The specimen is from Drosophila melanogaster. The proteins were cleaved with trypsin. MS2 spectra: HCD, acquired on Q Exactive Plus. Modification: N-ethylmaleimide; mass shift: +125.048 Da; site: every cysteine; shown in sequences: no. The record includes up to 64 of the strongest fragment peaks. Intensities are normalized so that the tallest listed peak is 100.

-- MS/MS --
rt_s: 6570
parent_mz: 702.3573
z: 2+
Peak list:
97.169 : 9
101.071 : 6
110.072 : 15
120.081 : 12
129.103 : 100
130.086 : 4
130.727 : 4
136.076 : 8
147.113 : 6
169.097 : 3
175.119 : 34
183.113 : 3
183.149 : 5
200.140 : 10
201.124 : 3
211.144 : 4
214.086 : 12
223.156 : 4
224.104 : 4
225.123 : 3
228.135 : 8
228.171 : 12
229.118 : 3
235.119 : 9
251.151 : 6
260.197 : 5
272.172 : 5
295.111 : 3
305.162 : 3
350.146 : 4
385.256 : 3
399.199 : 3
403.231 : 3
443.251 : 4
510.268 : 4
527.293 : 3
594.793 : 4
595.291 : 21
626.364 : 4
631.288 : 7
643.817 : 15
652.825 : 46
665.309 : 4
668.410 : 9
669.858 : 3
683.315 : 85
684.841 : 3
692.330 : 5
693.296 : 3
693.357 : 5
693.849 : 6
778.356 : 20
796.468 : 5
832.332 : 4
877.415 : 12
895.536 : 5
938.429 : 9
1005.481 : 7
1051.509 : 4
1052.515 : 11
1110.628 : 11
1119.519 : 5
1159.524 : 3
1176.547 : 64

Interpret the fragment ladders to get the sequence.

The 2+ precursor ion, m/z 702.3573, has neutral mass 1402.700 Da.

y ions read from the C-terminal end; the starting point is water plus a proton (19.018):
y1 175.119: +156.101 = R
y3 403.231: +228.112 = a gap consistent with D + L/I, or E + V, or M + P
y4 631.288: +228.057 = C(+125.05)
y5 778.356: +147.068 = F
y7 1005.481: +227.125 = a gap consistent with A + R, or L/I + N, or Q + V
y8 1119.519: +114.038 = N
y9 1176.547: +57.028 = G
From: last y ion; to: whole peptide (MH+); difference: 227.16 = a gap consistent with K + V

The b series is read from the N-terminus and starts from a proton (1.007):
b2 228.171: +227.164 = a gap consistent with K + V
b 527.293: +299.122 = a gap, left open
b 626.364: +99.071 = V

Between the cleavages of b 527.293 and y 1005.481, by the precursor mass: 128.06 = Q

Sequence with mass gaps: [227.164 Da]GNQVFC[228.112 Da]R.

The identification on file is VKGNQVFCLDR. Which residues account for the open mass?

227.164 Da is VK, whose residues add up to 227.163.
228.112 Da is LD, whose residues add up to 228.111.
The whole peptide comes to 1402.703 Da, against 1402.700 measured.

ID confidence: almost certain
Annotated peaks:
| m/z | ion |
|---|---|
| 101.071 | immonium Q |
| 120.081 | immonium F |
| 175.119 | y1 |
| 211.144 | b2-NH3 |
| 228.171 | b2 |
| 399.199 | int(GNQV) |
| 403.231 | y3 |
| 510.268 | b5-NH3 |
| 527.293 | b5 |
| 626.364 | b6 |
| 631.288 | y4 |
| 643.817 | y10-H2O++ |
| 652.825 | y10++ |
| 693.357 | parent-H2O++ |
| 693.849 | parent-NH3++ |
| 778.356 | y5 |
| 1005.481 | y7 |
| 1119.519 | y8 |
| 1159.524 | y9-NH3 |
| 1176.547 | y9 |